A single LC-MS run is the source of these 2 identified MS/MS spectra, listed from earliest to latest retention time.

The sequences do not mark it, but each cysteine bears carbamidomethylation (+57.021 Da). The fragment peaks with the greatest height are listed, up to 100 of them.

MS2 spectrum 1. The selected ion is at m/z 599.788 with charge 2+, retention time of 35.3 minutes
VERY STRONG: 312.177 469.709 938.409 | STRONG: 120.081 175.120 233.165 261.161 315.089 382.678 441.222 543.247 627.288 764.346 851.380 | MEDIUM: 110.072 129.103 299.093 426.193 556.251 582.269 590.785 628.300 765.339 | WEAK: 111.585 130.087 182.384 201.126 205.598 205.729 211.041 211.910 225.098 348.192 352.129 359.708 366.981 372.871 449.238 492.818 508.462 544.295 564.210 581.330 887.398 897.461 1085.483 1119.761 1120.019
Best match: LFSSHADEHR (99%)
Peak annotations:
ion	m/z
imm H	110.072
imm F	120.081
y1+	175.120
internal SH	225.098
a2+	233.165
b2+	261.161
y2+	312.177
b3+	348.192
y6++	382.678
y7++	426.193
y3+	441.222
y8++	469.709
y9++	543.247
y4+	556.251
precursor-H2O++	590.785
y5+	627.288
y6+	764.346
y7+	851.380
b8+	887.398
y8+	938.409
y9+	1085.483

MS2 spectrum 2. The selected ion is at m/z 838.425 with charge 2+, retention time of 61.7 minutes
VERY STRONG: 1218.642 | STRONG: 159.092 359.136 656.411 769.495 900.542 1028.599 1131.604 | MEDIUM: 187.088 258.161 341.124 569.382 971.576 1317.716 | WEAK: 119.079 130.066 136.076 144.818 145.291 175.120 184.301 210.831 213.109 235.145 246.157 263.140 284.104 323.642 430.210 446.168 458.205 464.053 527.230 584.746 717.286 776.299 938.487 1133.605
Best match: DWVSCGAMLSPLLAR (99%)
Peak annotations:
ion	m/z
imm W	159.092
y1+	175.120
y2+	246.157
b2-H2O+	284.104
y5+	569.382
y6+	656.411
y7+	769.495
b7+	776.299
y8+	900.542
y9+	971.576
y10+	1028.599

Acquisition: Taxon: Homo sapiens. Peptides were fragmented with HCD.